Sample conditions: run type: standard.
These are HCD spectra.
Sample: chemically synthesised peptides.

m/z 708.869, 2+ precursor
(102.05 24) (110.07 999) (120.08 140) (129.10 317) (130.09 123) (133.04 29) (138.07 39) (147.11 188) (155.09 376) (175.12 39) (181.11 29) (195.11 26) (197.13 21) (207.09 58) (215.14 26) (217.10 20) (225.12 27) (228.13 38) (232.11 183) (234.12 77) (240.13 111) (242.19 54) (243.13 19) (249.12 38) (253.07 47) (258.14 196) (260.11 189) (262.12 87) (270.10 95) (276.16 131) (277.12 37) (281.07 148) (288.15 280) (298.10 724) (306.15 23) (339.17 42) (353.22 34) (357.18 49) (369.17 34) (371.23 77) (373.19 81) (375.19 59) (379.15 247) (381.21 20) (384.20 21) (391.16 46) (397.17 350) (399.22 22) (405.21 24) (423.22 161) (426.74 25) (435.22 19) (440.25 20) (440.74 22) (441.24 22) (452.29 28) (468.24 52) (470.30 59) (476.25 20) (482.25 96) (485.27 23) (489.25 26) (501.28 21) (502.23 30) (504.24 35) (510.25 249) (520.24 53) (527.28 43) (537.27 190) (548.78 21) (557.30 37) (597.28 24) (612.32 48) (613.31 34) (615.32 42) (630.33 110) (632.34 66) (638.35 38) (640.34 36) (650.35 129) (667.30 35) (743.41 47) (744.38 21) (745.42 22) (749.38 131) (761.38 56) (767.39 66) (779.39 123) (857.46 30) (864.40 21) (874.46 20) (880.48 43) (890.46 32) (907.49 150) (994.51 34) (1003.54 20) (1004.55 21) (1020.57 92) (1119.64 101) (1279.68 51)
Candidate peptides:
  HC(cam)VIKEINFEK (almost certain)
Molecular formula: C63H101N17O18S | Calculated mass: 1415.7231 Da | Explained intensity: 77% | Cleavages seen: 10 of 10
Annotation: 110.07 imm H, 298.10 b2, 397.17 b3, 129.10 y1-H2O, 510.25 b4, 379.15 b3-H2O, 258.14 y2-H2O, 537.27 y4, 260.11 C(cam)V internal, 147.11 y1, 232.11 C(cam)V-CO internal, 423.22 y3, 907.49 y7, 120.08 imm F, 749.38 b6-H2O, 276.16 y2, 650.35 y5, 779.39 y6, 130.09 y1-NH3, 1119.64 y9, 482.25 a4, 270.10 a2, 1020.57 y8, 262.12 NF internal, 373.19 C(cam)VI internal, 371.23 IKE internal, 234.12 NF-CO internal, 767.39 b6, 632.34 y5-H2O, 375.19 b6-H2O++, 470.30 VIKE internal, 761.38 y6-H2O, 242.19 IK internal, 520.24 y4-NH3, 1279.68 y10, 357.18 EIN internal, 391.16 NFE internal, 880.48 b7, 339.17 EIN-H2O internal, 249.12 FE-CO internal, 228.13 IN internal, 638.35 b5, 277.12 FE internal, 640.34 y10++, 504.24 EINF internal, 353.22 IKE-H2O internal, 994.51 b8, 369.17 a3, 890.46 y7-NH3, 133.04 imm C(cam), 225.12 EI-H2O internal, 489.25 b8-NH3++, 215.14 EI-CO internal, 405.21 y3-H2O, 102.05 imm E, 485.27 KEIN internal, 441.24 b7++ M+1, 440.74 b7++, 384.20 b6++, 1004.55 y8-NH3 M+1, 1003.54 y8-NH3, 243.13 EI internal